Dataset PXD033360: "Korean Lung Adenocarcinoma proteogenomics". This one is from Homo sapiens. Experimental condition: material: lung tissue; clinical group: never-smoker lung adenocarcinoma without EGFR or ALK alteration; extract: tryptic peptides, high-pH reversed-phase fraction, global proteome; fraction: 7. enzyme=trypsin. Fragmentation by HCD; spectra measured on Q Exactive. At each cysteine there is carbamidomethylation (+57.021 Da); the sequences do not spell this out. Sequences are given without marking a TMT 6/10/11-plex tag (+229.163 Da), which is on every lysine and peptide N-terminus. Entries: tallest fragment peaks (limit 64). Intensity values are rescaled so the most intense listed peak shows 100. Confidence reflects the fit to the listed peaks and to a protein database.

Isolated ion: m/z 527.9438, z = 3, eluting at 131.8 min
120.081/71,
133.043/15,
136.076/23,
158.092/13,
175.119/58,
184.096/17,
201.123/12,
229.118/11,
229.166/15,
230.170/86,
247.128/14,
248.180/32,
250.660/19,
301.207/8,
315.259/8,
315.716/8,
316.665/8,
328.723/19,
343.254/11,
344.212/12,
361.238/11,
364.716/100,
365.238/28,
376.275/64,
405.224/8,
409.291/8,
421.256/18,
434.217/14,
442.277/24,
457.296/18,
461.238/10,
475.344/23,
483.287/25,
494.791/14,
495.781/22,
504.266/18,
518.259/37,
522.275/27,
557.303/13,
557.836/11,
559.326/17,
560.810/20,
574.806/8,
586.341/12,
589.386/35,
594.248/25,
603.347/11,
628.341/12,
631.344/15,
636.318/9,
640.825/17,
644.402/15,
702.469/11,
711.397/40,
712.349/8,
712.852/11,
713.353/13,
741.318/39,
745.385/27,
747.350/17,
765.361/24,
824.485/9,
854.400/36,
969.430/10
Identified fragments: y1 +R (175.119), y3 +CV (434.217), y4 +C (594.248), y5 +F (741.318), y6 +I (854.400), y7 +D (969.430), b1 +N (344.212), b2²⁺ +R (250.660), b4²⁺ +LD (364.716), b5²⁺ +I (421.256), b6²⁺ +F (494.791), b7²⁺ +C (574.806), y1-NH3 (158.092), b2-NH3 (483.287), b4-NH3 (711.397), b5-NH3 (824.485), immonium F (120.081), immonium C(cam) (133.043), tag ion (230.170)
Call: NRLDIFCCVR
Assignment confidence: 99%
Calculated monoisotopic mass: 1580.8118 Da | Share of listed intensity explained: 44% | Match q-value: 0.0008 | Protein match: NPC intracellular cholesterol transporter 1 (NPC1, O15118) | Protein's organism: Homo sapiens | Precursor neutral mass: 1580.810 Da | Residues the ladder does not order: C8-V9